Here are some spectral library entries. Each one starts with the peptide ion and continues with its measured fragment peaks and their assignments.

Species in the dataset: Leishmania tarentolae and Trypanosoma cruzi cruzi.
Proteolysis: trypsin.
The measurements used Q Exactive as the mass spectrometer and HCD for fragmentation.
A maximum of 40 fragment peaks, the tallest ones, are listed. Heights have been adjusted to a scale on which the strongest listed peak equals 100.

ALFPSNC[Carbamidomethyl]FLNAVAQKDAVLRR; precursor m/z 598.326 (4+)
169.134	6	?
175.119	39	y1
185.093	22	internal-PS
185.129	100	b2
185.165	12	internal-VL-CO
200.141	6	internal-LN-CO
202.082	6	internal-SN
210.025	11	?
213.160	9	internal-VL
217.133	16	internal-FP-CO
228.135	8	internal-LN
233.164	7	?
245.129	10	internal-FP
275.081	8	internal-NC[Carbamidomethyl]
281.126	13	internal-PSN-H2O
287.175	16	?
299.135	15	internal-PSN
307.708	9	y5++
316.163	8	?
332.197	13	b3
368.992	6	?
431.169	6	?
459.165	12	internal-PSNC[Carbamidomethyl]
528.818	16	y9++
578.852	7	?
606.234	23	internal-PSNC[Carbamidomethyl]F
613.871	9	y11++
614.412	26	y5
670.895	21	y12++
727.432	8	y13++
727.935	10	y13++ M+1
753.304	12	?
800.972	6	y14++
801.467	6	y14++ M+1
833.363	7	?
880.977	6	y15++
881.482	8	y15++ M+1
938.507	6	?
981.516	11	y17++
982.027	18	?
Estimated probability: 99%